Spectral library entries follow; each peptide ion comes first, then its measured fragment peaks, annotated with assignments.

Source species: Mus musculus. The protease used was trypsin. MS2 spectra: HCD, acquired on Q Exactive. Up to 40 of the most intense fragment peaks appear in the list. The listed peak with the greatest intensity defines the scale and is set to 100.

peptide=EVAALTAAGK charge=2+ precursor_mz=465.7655
70.065,15.16%
72.081,29.64% (immonium V)
84.044,9.03% (immonium E-H2O)
84.081,18.77% (immonium K-NH3)
86.096,31.88% (immonium L/I)
87.044,6.08%
102.055,10.48% (a1)
115.086,14.55% (internal AA-CO)
120.080,6.51%
129.102,17.77% (y1-H2O)
130.086,6.06% (y1-NH3)
143.081,14.22% (internal AA)
143.117,5.67%
147.112,10.00% (y1)
156.101,6.84%
157.133,6.39%
173.091,6.35% (internal TA)
183.112,54.05%
186.123,7.76% (y2-H2O)
201.122,100.00% (a2)
204.133,25.54% (y2)
204.702,31.03%
211.106,12.16% (b2-H2O)
229.117,16.58% (b2)
254.149,11.40%
268.164,8.43%
275.170,30.27% (y3)
282.144,44.41% (b3-H2O)
289.049,6.10%
325.186,7.69%
339.201,7.50%
346.207,26.88% (y4)
353.181,13.11% (b4-H2O)
357.211,7.44% (internal AALT)
410.239,7.69%
428.248,6.49%
447.255,47.02% (y5)
560.338,39.79% (y6)
631.375,23.52% (y7)
702.412,38.06% (y8)
Posterior probability: 99%